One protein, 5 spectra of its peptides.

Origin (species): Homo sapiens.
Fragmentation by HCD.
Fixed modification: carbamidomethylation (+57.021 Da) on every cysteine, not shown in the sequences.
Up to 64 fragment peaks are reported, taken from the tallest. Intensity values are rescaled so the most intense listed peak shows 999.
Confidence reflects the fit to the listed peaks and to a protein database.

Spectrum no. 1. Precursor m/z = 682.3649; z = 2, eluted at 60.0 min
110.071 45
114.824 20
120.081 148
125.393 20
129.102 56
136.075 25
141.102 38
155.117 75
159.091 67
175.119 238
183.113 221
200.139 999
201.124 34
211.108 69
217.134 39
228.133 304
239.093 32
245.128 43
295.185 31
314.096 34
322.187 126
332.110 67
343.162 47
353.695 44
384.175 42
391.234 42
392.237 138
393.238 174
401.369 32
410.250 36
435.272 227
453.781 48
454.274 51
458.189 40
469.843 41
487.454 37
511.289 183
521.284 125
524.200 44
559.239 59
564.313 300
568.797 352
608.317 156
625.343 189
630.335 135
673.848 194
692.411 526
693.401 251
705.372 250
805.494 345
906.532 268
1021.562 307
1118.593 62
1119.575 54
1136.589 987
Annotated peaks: y1 +R at 175.119 | y2 +F at 322.187 | y3 +L at 435.272 | y4 +E at 564.313 | y5 +K at 692.411 | y6 +I at 805.494 | y7 +T at 906.532 | y7++ at 453.781 | y8 +D at 1021.562 | y8++ at 511.289 | y9 +N(deam) at 1136.589 | y9++ at 568.797 | y10++ +L at 625.343 | b2 +NL at 228.133 | b3 +N(deam) at 343.162 | b4 +D at 458.189 | b5 +T at 559.239 | y9-H2O at 1118.593 | y9-NH3 at 1119.575 | b2-NH3 at 211.108 | a2 at 200.139 | p-NH3++ at 673.848 | internal N(deam)DT-H2O at 314.096 | internal N(deam)DT at 332.110 | imm(F) at 120.081
Peptide: NLN(deam)DTIKELFR
Estimated probability: 99%

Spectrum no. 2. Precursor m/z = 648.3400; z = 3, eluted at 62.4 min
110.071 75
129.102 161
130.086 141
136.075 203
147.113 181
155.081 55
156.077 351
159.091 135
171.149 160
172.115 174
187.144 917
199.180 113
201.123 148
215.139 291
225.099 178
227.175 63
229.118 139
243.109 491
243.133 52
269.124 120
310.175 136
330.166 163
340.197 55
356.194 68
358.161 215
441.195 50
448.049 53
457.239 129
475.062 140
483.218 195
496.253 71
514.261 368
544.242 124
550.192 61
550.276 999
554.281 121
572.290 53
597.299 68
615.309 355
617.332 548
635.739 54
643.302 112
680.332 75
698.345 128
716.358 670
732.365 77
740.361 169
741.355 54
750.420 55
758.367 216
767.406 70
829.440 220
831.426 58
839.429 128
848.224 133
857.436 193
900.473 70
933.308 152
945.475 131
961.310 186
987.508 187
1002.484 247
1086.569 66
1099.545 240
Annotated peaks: y1 +H at 156.077 | y2 +S at 243.109 | y3 +I at 356.194 | y4 +T at 457.239 | y5 +G at 514.261 | y6 +T at 615.309 | y7 +T at 716.358 | y8 +I at 829.440 | y9 +A at 900.473 | y10 +S at 987.508 | y11 +V at 1086.569 | b2 +TI at 215.139 | b3 +D at 330.166 | b5 +LE at 572.290 | b6 +W at 758.367 | b7 +V at 857.436 | y2-H2O at 225.099 | y5-H2O at 496.253 | y6-H2O at 597.299 | y7-H2O at 698.345 | b5-H2O at 554.281 | b6-H2O at 740.361 | b7-H2O at 839.429 | a2 at 187.144 | internal IS at 201.123 | internal ID at 229.118 | internal LE at 243.133 | internal DLE at 358.161 | internal DLEW at 544.242 | imm(H) at 110.071 | imm(W) at 159.091
Peptide: TIDLEWVVSAITTGTISH
Estimated probability: 99%

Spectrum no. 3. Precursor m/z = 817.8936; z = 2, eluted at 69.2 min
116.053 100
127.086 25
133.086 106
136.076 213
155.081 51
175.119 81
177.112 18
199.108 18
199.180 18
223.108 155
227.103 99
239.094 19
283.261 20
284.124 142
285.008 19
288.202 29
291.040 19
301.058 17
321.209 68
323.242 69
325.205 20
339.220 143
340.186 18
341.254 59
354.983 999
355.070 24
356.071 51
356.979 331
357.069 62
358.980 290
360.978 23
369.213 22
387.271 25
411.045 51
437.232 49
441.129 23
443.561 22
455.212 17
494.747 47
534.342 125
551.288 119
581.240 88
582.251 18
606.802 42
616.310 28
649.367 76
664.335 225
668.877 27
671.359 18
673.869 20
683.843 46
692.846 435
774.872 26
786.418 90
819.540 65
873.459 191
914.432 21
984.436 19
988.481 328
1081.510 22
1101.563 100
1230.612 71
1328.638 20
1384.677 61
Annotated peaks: y1 +R at 175.119 | y2 +L at 288.202 | y3 +V at 387.271 | y4 +F at 534.342 | y5 +D at 649.367 | y6 +H at 786.418 | y7 +S at 873.459 | y7++ at 437.232 | y8 +D at 988.481 | y8++ at 494.747 | y9 +I at 1101.563 | y9++ at 551.288 | y10 +E at 1230.612 | y11++ +P at 664.335 | y12 +G at 1384.677 | y12++ at 692.846 | y10-H2O++ at 606.802 | y12-H2O++ at 683.843 | a2 at 223.108 | internal GP-CO at 127.086 | internal GP at 155.081 | internal PE-CO at 199.108 | internal PE at 227.103 | internal GPE at 284.124 | internal PEI at 340.186 | internal PEID at 455.212 | imm(Y) at 136.076
Peptide: SYGPEIDSHDFVLR
Estimated probability: 99%

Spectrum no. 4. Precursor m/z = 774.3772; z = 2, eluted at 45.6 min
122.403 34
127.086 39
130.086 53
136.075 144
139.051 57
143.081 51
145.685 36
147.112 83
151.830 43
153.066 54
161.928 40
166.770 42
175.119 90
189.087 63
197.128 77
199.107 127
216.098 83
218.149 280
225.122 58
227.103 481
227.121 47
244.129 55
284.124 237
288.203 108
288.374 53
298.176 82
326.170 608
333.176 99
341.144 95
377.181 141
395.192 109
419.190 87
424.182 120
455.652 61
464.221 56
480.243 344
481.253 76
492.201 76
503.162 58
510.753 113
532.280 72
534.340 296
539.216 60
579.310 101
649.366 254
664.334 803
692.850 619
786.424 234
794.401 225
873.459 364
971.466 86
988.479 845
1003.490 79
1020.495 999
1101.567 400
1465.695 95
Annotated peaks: y1 +R at 175.119 | y2 +L at 288.203 | y4 +FV at 534.340 | y5 +D at 649.366 | y6 +H at 786.424 | y7 +S at 873.459 | y8 +D at 988.479 | y9 +I at 1101.567 | y11++ +PE at 664.334 | y12++ +G at 692.850 | internal PE-CO at 199.107 | internal PE at 227.103 | internal GPE at 284.124 | imm(Y) at 136.075
Peptide: YGPEIDSHDFVLR
Estimated probability: 99%

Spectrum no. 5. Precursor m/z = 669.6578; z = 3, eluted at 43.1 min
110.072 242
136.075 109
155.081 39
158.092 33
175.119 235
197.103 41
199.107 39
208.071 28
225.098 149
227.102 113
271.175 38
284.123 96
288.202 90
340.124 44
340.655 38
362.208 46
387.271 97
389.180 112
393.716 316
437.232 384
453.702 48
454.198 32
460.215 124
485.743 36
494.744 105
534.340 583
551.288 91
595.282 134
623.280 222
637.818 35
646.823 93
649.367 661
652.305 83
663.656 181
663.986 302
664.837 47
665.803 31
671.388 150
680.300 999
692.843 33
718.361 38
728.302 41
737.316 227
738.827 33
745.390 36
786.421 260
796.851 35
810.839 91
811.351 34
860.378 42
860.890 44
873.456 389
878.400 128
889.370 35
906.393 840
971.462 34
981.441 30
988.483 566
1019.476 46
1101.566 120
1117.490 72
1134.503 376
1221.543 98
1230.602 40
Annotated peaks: y1 +R at 175.119 | y2 +L at 288.202 | y3 +V at 387.271 | y4 +F at 534.340 | y5 +D at 649.367 | y6 +H at 786.421 | y6++ at 393.716 | y7 +S at 873.456 | y7++ at 437.232 | y8 +D at 988.483 | y8++ at 494.744 | y9 +I at 1101.566 | y9++ at 551.288 | y10 +E at 1230.602 | y12++ +GP at 692.843 | b4 at 460.215 | b5 +Y at 623.280 | b6 +G at 680.300 | b6++ at 340.655 | b7++ +P at 389.180 | b8 +E at 906.393 | b8++ at 453.702 | b9 +I at 1019.476 | b10 +D at 1134.503 | b11 +S at 1221.543 | b13++ +HD at 737.316 | b14++ +F at 810.839 | b15++ +V at 860.378 | y1-NH3 at 158.092 | y2-NH3 at 271.175 | y8-NH3 at 971.462 | y8-H2O++ at 485.743 | b8-NH3 at 889.370 | b10-NH3 at 1117.490 | b13-H2O++ at 728.302 | a5 at 595.282 | a6 at 652.305 | a8 at 878.400 | p-H2O+++ at 663.656 | p-NH3+++ at 663.986 | internal GP at 155.081 | internal SH-CO at 197.103 | internal PE-CO at 199.107 | internal SH at 225.098 | internal PE at 227.102 | internal GPE at 284.123 | internal DSH at 340.124 | imm(H) at 110.072 | imm(Y) at 136.075
Peptide: RESSYGPEIDSHDFVLR
Estimated probability: 99%

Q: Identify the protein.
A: CMP-N-acetylneuraminate-beta-galactosamide-alpha-2,3-sialyltransferase 1 (ST3GAL1, Q11201).

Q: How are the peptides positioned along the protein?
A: NLNDTIKELFR (112-122), RESSYGPEIDSHDFVLR (152-168), SYGPEIDSHDFVLR (155-168), YGPEIDSHDFVLR (156-168), TIDLEWVVSAITTGTISH (211-228).

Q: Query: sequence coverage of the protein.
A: Residue count: 46 covered of 340 total (14%).